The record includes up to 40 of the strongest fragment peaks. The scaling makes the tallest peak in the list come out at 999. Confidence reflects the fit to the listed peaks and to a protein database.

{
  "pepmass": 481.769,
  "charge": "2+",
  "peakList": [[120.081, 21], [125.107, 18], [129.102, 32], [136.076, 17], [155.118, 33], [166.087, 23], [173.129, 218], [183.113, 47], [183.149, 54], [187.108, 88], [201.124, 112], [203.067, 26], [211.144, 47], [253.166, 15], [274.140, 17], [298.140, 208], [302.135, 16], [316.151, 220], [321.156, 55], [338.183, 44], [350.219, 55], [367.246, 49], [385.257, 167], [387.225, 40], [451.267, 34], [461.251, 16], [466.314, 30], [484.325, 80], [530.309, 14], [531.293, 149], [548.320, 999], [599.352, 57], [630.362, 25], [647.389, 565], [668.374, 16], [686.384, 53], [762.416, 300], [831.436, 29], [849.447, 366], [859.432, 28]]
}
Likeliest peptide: LSDVPIRY
ID confidence: 0.99
Competing matches: nothing close
Backbone bonds with an ion: 6 of 7
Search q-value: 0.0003
Order taken from the database: R7-Y8
Peak assignments: 136.076 = imm. Y; 173.129 = a2; 183.113 = b2-18; 183.149 = PI-28 internal; 201.124 = b2; 203.067 = SD internal; 211.144 = PI internal; 298.140 = b3-18; 302.135 = SDV internal; 316.151 = b3; 321.156 = y2-17; 338.183 = y2; 367.246 = PIR internal; 451.267 = y3; 466.314 = VPIR internal; 530.309 = y4-18; 531.293 = y4-17; 548.320 = y4; 630.362 = y5-17; 647.389 = y5; 762.416 = y6; 831.436 = y7-18; 849.447 = y7

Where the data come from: This one is from Caenorhabditis elegans. Sample details: strain: syp-4::ha(ie29); gfp::cosa-1(meIs8); genotype: HA-tagged SYP-4, GFP-tagged COSA-1; material: meiotic nuclei from germline; time: young adult (48 hours after L1); medium: peptone-enriched nematode growth medium with E. coli OP50; treatment: bait: anti-HA antibody (SYP-4::HA); extract: anti-HA immunoprecipitation, in-gel digestion. enzyme=chymotrypsin.